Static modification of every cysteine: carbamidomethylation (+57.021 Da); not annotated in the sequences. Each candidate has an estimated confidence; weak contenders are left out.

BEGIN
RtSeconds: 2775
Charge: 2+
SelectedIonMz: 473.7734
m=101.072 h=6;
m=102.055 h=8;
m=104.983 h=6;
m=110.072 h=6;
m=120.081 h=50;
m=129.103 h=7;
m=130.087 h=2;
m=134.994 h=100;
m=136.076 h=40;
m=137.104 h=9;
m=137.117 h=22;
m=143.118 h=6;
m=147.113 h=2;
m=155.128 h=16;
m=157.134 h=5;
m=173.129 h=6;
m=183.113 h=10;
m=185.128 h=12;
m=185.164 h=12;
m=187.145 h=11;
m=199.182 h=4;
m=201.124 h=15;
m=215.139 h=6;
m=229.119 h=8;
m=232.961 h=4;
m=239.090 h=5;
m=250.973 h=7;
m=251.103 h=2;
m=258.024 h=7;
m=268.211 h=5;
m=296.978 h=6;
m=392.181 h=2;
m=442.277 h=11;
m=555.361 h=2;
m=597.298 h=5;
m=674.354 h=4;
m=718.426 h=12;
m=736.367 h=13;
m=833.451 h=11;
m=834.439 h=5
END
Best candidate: LDYLSSLK[+8.0142] (confidence 99%)
Formula: C37[13C]6H71N7[15N]2O14
Theoretical neutral mass: 945.5262 Da
Precursor error: +6.3 ppm
Share of listed intensity explained: 30%
Backbone bonds with an ion: 6 of 7
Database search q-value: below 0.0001
Protein match: Amino acid transporter heavy chain SLC3A2 (SLC3A2, P08195)
What each peak is:
mz,ion
136.076,Imm-Y
137.117,y1-H2O
155.128,y1
201.124,a2
229.119,b2
268.211,y2
392.181,b3
442.277,y4
555.361,y5
718.426,y6
833.451,y7

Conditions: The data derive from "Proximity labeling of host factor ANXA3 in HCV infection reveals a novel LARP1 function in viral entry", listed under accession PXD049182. Recorded for this sample: organism: Homo sapiens; hepatitis C virus; strain: Huh7.5; material: cell lysate streptavidin pull-down; extract: biotinylated proteins, streptavidin enrichment, in-gel trypsin digest. Cleaved with trypsin. Fragmentation was carried out by HCD, with Q Exactive as the instrument.